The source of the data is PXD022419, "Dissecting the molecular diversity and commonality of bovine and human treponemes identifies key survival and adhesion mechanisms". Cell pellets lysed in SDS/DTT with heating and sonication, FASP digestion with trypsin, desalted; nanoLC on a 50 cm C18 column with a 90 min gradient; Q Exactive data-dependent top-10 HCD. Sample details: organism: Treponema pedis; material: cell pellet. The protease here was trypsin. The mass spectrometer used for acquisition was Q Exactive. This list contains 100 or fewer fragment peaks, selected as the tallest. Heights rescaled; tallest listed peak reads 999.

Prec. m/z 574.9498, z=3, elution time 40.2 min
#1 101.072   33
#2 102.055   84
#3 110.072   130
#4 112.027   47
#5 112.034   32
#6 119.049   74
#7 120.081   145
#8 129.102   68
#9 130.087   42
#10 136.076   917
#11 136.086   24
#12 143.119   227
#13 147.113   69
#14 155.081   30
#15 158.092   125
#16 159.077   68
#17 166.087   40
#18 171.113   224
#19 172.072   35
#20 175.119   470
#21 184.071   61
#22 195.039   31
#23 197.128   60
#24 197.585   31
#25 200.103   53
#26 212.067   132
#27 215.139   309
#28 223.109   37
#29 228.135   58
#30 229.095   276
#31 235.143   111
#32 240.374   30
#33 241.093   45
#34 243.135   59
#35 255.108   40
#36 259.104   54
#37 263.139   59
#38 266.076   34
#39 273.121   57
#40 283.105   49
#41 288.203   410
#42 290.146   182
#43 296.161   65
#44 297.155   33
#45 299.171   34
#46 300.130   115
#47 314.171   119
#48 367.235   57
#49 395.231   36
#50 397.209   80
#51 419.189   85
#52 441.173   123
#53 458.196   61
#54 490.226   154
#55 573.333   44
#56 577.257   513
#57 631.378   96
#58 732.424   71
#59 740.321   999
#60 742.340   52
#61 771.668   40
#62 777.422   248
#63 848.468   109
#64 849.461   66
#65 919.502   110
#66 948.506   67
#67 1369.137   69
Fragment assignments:
- y1, 175.12
- y2, 290.15
- y3, 419.19
- y4, 490.23
- y5, 577.26
- y6, 740.32
- b2, 243.14
- b3, 314.17
- y1-NH3, 158.09
- y2-NH3, 273.12
- b3-H2O, 296.16
- b4-H2O, 395.23
- a1, 102.06
- a2, 215.14
- internal AV-CO, 143.12
- internal AS, 159.08
- internal AV, 171.11
- internal NG, 172.07
- internal QA, 200.10
- internal VQ, 228.14
- internal SNG-H2O, 241.09
- internal SNG, 259.10
- internal AVQ, 299.17
- immonium Q, 101.07
- immonium Y, 136.08
Proposed sequence: ELAVQASNGIYSAEDR
Confidence in the match: firm
Next best: -
PTMs: none
Calculated mass: 1721.8220 Da
Precursor error: +3.2 ppm
Intensity explained: 59%
Bonds covered: 8 of 15
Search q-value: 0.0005
Probably mixed in: NNAAGFAVDIR [z=2] - b2 229.10, y2 288.20, b3 300.13, y5 573.33, y7 777.42, y8 848.47, y9 919.50